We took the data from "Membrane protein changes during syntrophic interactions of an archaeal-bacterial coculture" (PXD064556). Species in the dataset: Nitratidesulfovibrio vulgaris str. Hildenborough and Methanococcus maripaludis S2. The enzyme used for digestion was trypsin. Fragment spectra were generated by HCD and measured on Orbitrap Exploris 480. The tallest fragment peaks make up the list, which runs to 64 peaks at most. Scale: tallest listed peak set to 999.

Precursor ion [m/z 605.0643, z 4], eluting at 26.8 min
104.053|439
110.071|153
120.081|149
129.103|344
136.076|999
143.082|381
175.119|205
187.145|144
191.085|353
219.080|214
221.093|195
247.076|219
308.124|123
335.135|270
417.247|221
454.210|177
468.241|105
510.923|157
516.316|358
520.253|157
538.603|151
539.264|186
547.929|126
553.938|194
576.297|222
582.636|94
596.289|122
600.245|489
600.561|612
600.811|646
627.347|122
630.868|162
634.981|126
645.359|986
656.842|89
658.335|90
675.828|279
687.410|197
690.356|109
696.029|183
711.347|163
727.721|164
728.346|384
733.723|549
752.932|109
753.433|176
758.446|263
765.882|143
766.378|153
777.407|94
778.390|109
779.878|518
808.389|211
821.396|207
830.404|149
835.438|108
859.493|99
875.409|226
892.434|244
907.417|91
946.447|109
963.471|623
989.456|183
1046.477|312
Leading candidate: SMLLEEYRRGDAHTIEVLER
P(correct): 99%
Modified residues: none
Elemental formula: C103H169N31O34S
Theoretical neutral mass: 2416.2169 Da
From protein: Conserved archaeal protein (MMP0141, Q6M0X7)
Protein's organism: Methanococcus maripaludis
Annotation: y1 175.119; y3 417.247; y4 516.316; y5 645.359; y6 758.446; y7 859.493; y16^3 658.335; y17^3 696.029; y18^3 733.723; y19^3 777.407; b2 219.080; b11^2 675.828; b12^2 711.347; b13^2 779.878; b13^3 520.253; b14^2 830.404; b14^3 553.938; y5-H2O 627.347; b14-H2O^2 821.396; a2 191.085; prec-H2O^4 600.561; prec-NH3^4 600.811; imm M 104.053; imm H 110.071; imm Y 136.076